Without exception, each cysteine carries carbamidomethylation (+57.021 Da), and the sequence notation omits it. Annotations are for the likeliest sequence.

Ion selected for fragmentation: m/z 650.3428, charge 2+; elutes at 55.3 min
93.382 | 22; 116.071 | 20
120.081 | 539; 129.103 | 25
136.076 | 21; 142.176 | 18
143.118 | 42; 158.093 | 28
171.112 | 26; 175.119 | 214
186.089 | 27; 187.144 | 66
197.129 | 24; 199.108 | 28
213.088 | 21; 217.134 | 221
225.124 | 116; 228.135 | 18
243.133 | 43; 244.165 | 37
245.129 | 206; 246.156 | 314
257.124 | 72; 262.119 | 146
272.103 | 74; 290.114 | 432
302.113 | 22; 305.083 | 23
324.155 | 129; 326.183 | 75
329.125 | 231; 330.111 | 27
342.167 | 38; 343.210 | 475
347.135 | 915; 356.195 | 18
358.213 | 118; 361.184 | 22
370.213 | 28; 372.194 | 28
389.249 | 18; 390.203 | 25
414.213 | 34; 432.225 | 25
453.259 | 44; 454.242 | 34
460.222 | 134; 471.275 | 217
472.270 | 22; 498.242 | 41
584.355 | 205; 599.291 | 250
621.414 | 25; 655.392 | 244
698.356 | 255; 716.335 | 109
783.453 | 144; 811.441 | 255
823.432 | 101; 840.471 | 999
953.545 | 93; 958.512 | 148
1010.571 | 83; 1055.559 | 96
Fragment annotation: 120.08 [imm. F] | 143.12 [internal GI-CO] | 158.09 [y1-NH3] | 171.11 [internal GI] | 175.12 [y1] | 186.09 [internal GQ] | 228.14 [internal GIG] | 246.16 [y2] | 257.12 [internal GQA] | 262.12 [a2] | 272.10 [b2-H2O] | 290.11 [b2] | 326.18 [y3-NH3] | 329.13 [b3-H2O] | 330.11 [b3-NH3] | 343.21 [y3] | 347.14 [b3] | 356.20 [internal GIGQ] | 432.23 [a4] | 453.26 [y4-H2O] | 454.24 [y4-NH3] | 460.22 [b4] | 471.28 [y4] | 584.36 [y5] | 655.39 [y6] | 716.34 [b7] | 783.45 [y7] | 823.43 [y8-NH3] | 840.47 [y8] | 953.55 [y9] | 1010.57 [y10]
Sequences that fit:
1. [+27.9949]-NFGIGQAIQPAR [fairly confident, 90%]
Mods: formylation on the N-terminus
Molecular formula: C57H90N18O17
Error: -1.6 ppm
Intensity explained: 71%
Bond coverage: 10 of 11
Protein's organism: Sordaria macrospora
Neutral mass: 1298.671 Da
Stretches of unproven order: N1-F2

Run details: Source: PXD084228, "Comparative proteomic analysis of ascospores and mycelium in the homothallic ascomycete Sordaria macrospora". Species: Sordaria macrospora. Conditions of this sample: genotype: wild type; medium: SWG medium. Proteins were subjected to digestion with trypsin. Spectra from Q Exactive HF, fragmentation method HCD.